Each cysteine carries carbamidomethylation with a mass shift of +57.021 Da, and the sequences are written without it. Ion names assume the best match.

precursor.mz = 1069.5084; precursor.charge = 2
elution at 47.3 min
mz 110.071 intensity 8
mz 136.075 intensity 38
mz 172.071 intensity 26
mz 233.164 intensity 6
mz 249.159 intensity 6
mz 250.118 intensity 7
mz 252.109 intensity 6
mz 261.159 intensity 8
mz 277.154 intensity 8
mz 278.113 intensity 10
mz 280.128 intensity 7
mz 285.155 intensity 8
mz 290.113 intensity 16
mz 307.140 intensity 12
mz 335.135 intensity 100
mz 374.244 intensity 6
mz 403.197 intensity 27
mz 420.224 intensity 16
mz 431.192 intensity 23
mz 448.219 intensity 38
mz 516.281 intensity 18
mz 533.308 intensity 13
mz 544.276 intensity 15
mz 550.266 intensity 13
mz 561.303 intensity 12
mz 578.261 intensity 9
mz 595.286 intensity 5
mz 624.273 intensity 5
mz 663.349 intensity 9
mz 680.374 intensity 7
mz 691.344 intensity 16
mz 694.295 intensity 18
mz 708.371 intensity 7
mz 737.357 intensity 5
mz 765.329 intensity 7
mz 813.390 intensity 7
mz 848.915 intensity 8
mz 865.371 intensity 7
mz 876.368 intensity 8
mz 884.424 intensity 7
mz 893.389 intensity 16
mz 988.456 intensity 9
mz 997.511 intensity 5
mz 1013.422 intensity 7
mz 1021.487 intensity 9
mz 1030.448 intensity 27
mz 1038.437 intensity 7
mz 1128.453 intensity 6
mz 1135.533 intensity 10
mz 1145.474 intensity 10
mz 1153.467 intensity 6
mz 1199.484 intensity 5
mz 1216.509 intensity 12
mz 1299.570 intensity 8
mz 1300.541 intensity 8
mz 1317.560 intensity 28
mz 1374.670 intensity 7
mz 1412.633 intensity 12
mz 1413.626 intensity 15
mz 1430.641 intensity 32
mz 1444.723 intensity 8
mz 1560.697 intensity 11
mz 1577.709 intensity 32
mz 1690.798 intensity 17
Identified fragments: y2 at 280.128; y5 at 694.295; y6 at 765.329; y8 at 893.389; y9 at 1030.448; y10 at 1145.474; y11 at 1216.509; y12 at 1317.560; y13 at 1430.641; y14 at 1577.709; y15 at 1690.798; b2 at 172.071; b3 at 335.135; b4 at 448.219; b5 at 561.303; b6 at 708.371; b14 at 1444.723; y8-NH3 at 876.368; y9-NH3 at 1013.422; y10-NH3 at 1128.453; y11-NH3 at 1199.484; y12-NH3 at 1300.541; y13-H2O at 1412.633; y13-NH3 at 1413.626; y14-NH3 at 1560.697; b4-NH3 at 431.192; b5-NH3 at 544.276; b6-NH3 at 691.344; a3 at 307.140; a4 at 420.224; a5 at 533.308; a6 at 680.374; LF-CO internal at 233.164; YL-CO internal at 249.159; NY-CO internal at 250.118; HN internal at 252.109; LF internal at 261.159; YL internal at 277.154; NY internal at 278.113; LLF internal at 374.244; imm(H) at 110.071; imm(Y) at 136.075
Sequences that fit:
  GNYLLFLTADHGAAHNYNF | 0.98
Backbone bonds with an ion: 13 of 18
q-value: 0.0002
Neutral mass: 2137.002 Da
Termini: one end was not made by the enzyme

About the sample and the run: The sample derives from Prevotella intermedia ATCC 25611 = DSM 20706. Recorded for this sample: strain: ATCC 25611. Proteolysis was carried out with trypsin. Which instrument? Orbitrap Fusion Lumos.